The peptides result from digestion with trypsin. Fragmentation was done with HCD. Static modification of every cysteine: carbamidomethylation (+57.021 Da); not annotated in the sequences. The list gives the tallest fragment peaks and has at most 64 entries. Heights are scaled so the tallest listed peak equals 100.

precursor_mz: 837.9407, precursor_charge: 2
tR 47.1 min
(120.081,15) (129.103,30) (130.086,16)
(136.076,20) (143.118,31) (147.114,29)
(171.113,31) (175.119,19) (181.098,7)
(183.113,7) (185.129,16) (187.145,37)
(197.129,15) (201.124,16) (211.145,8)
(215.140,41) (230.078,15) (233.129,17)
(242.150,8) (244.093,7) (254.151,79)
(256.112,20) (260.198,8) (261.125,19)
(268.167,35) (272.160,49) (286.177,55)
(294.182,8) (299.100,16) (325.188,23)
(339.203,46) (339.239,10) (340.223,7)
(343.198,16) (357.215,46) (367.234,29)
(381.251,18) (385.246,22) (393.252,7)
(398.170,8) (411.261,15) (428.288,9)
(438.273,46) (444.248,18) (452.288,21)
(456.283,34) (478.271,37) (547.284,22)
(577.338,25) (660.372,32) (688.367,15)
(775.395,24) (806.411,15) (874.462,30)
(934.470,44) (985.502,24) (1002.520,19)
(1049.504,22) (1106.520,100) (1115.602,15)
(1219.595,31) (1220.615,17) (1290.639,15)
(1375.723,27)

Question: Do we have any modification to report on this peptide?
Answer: No reportable modification.

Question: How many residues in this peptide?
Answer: Number of residues: 17.

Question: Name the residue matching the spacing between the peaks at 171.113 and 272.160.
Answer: The residue matching the gap of 101.047 is threonine (T), residue mass 101.048.

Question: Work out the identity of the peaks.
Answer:
147.114,y1 +K
260.198,y2 +I
478.271,y4 +SM
577.338,y5 +V
806.411,y7 +ND
934.470,y9 +GA
1049.504,y10 +D
1106.520,y11 +G
1219.595,y12 +I
1290.639,y13 +A
171.113,b2 +AV
272.160,b3 +T
385.246,b4 +L
456.283,b5 +A
129.103,y1-H2O
130.086,y1-NH3
254.151,b3-H2O
367.234,b4-H2O
438.273,b5-H2O
143.118,a2
428.288,a5
183.113,internal-VT-H2O
185.129,internal-LA
187.145,internal-TL-CO
197.129,internal-TL-H2O
201.124,internal-VT
215.140,internal-TL
230.078,internal-ND
242.150,internal-AIG
244.093,internal-DGA
268.167,internal-TLA-H2O
286.177,internal-TLA

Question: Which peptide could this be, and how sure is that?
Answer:
1. AVTLAIGDGANDVSMIK (prob. 99%)